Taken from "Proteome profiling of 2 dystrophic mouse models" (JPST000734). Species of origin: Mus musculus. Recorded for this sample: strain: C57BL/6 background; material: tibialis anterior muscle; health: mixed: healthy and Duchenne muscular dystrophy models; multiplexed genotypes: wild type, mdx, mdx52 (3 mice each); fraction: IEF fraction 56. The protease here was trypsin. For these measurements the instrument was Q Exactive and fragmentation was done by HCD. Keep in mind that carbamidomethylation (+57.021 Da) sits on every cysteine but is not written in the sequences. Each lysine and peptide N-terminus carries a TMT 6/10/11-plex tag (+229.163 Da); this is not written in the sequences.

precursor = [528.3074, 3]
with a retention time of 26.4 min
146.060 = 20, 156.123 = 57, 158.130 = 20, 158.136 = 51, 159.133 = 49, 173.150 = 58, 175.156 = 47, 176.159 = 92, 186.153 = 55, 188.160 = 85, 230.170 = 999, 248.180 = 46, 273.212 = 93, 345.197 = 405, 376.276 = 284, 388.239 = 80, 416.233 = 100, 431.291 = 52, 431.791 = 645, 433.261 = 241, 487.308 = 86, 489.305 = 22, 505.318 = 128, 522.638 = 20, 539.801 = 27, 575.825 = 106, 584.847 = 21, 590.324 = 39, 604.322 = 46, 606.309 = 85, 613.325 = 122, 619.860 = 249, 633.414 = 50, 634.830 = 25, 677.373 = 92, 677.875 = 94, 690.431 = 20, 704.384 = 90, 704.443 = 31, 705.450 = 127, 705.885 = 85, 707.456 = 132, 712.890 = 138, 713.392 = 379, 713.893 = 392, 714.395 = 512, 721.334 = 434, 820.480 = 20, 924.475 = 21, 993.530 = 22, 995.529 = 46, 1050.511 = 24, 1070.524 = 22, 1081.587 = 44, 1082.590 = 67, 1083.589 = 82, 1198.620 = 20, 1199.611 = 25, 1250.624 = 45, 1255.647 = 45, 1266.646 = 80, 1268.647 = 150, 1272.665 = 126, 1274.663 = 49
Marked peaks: 230.170 cleaved tag | 345.197 b1 | 376.276 y1 | 388.239 a2 | 416.233 b2 | 431.791 y3++ | 487.308 y2-H2O | 489.305 y4++ | 505.318 y2 | 539.801 b5++ | 575.825 y5-NH3++ | 604.322 b6++ | 606.309 b3 | 619.860 y6++ | 721.334 b4
Candidates:
1. DAW[Trp->Kynurenin]DKEK | strong
Molecular formula: C62[13C]12H118N13[15N]3O21 | Calculated mass: 1581.8971 Da | Precursor mass error: +2.1 ppm | Share of listed intensity explained: 47% | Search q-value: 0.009 | Source protein: Nebulin (Neb, A0A571BF58) | Position in protein: 4421-4427 | Measured neutral mass: 1581.900 Da | Residues the ladder does not order: none